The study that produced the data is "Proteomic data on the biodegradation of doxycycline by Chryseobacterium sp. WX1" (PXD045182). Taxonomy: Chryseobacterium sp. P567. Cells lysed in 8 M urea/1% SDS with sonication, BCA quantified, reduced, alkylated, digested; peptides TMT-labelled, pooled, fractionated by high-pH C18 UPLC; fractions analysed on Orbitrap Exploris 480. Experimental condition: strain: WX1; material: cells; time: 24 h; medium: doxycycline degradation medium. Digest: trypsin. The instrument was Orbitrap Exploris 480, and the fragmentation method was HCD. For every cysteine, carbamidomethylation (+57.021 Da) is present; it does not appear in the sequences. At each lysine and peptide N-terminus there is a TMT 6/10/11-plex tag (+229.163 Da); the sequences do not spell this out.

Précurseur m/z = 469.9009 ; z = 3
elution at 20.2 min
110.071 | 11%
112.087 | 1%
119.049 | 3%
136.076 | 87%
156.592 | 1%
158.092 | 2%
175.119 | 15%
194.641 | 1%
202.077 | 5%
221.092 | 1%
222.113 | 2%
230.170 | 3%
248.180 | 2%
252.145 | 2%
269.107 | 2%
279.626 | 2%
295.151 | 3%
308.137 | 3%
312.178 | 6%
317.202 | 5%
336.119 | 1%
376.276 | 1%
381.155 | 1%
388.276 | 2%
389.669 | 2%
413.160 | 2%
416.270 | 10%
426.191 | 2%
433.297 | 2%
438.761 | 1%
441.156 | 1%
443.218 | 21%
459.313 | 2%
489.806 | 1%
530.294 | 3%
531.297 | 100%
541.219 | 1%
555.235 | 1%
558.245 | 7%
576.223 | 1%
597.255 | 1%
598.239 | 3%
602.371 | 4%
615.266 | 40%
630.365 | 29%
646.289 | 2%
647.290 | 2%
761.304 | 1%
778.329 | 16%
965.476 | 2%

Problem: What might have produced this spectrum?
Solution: SVDVYGDMHR
Match confidence: 0.99
Could also be: nothing close

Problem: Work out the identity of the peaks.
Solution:
m/z 110.071: immonium H
m/z 112.087: immonium R-NH3
m/z 136.076: immonium Y
m/z 156.592: y2^2
m/z 158.092: y1-NH3
m/z 175.119: y1
m/z 221.092: int. YG
m/z 222.113: y3^2
m/z 230.170: tag ion
m/z 269.107: int. MH
m/z 279.626: y4^2
m/z 295.151: y2-NH3
m/z 308.137: y5^2
m/z 312.178: y2
m/z 317.202: b1
m/z 336.119: int. YGD
m/z 381.155: y6-NH3^2
m/z 388.276: a2
m/z 389.669: y6^2
m/z 416.270: b2
m/z 426.191: y3-NH3
m/z 441.156: int. GDMH
m/z 443.218: y3
m/z 531.297: b3
m/z 541.219: y4-NH3
m/z 558.245: y4
m/z 597.255: y5-H2O
m/z 598.239: y5-NH3
m/z 602.371: a4
m/z 615.266: y5
m/z 630.365: b4
m/z 761.304: y6-NH3
m/z 778.329: y6
m/z 965.476: b7